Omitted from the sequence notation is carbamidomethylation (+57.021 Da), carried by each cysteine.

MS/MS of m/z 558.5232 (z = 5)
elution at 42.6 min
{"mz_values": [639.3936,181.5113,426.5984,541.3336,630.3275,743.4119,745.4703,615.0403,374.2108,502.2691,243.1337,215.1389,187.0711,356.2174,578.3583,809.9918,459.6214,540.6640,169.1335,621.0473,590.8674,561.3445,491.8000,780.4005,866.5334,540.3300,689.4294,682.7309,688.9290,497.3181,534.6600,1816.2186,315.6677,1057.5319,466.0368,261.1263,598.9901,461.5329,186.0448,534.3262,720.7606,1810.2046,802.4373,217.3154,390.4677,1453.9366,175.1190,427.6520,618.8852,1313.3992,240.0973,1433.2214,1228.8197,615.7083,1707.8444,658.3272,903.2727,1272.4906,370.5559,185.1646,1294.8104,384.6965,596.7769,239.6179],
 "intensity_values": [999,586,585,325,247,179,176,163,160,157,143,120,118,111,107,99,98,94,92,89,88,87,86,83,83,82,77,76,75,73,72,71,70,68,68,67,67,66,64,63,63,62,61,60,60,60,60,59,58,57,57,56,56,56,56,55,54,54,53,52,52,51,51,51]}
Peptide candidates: {"M(+15.99)LLQQLGEQLELVPVVTSRPPLRR": 0.99}
Calculated monoisotopic mass: 2787.5793 Da | Precursor mass error: +0.1 ppm | Intensity explained: 59% | Bond coverage: 14 of 23 | Source protein: adenylate kinase (CHLRE_12g519950v5, A0A2K3D425) | Protein's organism: Chlamydomonas reinhardtii
Marked peaks:
m/z 175.1190: y1
m/z 491.8000: y8²⁺
m/z 541.3336: y9²⁺
m/z 590.8674: y10²⁺
m/z 639.3936: y11²⁺
m/z 426.5984: y11³⁺
m/z 688.9290: y12²⁺
m/z 459.6214: y12³⁺
m/z 745.4703: y13²⁺
m/z 497.3181: y13³⁺
m/z 809.9918: y14²⁺
m/z 540.3300: y14³⁺
m/z 866.5334: y15²⁺
m/z 682.7309: y18³⁺
m/z 261.1263: b2
m/z 374.2108: b3
m/z 502.2691: b4
m/z 630.3275: b5
m/z 743.4119: b6
m/z 1057.5319: b9
m/z 187.0711: int. GE
m/z 215.1389: int. LE-CO
m/z 243.1337: int. LE
m/z 356.2174: int. LEL
m/z 540.6640: y14³⁺+i
m/z 689.4294: y12²⁺+i

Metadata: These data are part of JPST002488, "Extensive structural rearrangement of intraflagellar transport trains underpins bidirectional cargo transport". The material is from Chlamydomonas reinhardtii. The sample: strain: CC-4422 (dhc1b-3, mt+); genotype: dhc1b-3 temperature-sensitive dynein-2 heavy chain mutant; material: cilia; treatment: 34 °C for 10 hours, in situ DSSO cross-linking; medium: Tris-acetate-phosphate (TAP); extract: DSSO cross-linked peptides, size exclusion chromatography fraction; fraction: SEC A4. enzyme=trypsin. Acquisition was done on Orbitrap Eclipse.